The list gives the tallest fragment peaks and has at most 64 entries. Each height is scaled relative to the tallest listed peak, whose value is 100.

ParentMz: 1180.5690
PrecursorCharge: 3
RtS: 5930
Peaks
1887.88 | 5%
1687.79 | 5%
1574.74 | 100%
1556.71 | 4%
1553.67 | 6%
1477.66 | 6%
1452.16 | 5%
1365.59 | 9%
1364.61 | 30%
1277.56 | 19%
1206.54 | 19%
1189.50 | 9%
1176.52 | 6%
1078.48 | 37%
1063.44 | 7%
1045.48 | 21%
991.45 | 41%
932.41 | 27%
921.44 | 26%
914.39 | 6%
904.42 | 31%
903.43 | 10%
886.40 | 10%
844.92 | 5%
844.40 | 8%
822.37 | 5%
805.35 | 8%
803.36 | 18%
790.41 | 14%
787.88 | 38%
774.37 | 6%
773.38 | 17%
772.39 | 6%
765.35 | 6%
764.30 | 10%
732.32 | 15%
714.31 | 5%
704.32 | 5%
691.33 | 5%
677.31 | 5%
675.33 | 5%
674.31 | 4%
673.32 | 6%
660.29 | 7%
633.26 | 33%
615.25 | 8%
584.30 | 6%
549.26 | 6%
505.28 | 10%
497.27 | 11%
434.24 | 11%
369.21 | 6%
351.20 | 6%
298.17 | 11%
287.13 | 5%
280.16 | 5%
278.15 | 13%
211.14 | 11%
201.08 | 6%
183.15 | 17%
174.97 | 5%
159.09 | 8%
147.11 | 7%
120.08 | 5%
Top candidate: VTANYGALMPSWFDVAELPISAQSPEMEAGVMK
Est. probability: 0.90
Close rivals: none
Mods: none
Share of listed intensity explained: 72%
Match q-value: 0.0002
Protein match: Phospholipase/carboxylesterase/thioesterase domain-containing protein (AXG93_2507s1160, A0A176W5J8)
Residues: 47-79
Taxon: Marchantia polymorpha
Explained peaks:
  120.08 imm F
  147.11 y(1)
  159.09 imm W
  183.15 int LP-28
  201.08 int AE
  211.14 int LP
  278.15 y(2)
  280.16 int PIS-18
  287.13 int TAN
  298.17 int PIS
  369.21 int PISA
  434.24 y(4)
  505.28 y(5)
  549.26 b(5)
  584.30 int PISAQS
  633.26 int PSWFD
  660.29 b(7)-17
  677.31 b(7)
  732.32 int PSWFDV
  765.35 y(7)
  772.39 b(8)-18
  773.38 b(8)-17
  787.88 y(15)^2
  790.41 b(8)
  903.43 b(9)-18
  904.42 b(9)-17
  921.44 b(9)
  991.45 y(9)
  1078.48 y(10)
  1189.50 y(11)-17
  1206.54 y(11)
  1277.56 y(12)
  1364.61 y(13)
  1574.74 y(15)
  1887.88 y(18)

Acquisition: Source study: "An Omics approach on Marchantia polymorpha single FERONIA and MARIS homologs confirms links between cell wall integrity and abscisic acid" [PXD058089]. Material from Marchantia polymorpha was analysed. Protein digestion was performed with trypsin. Fragmentation was carried out by HCD, with Q Exactive Plus as the instrument.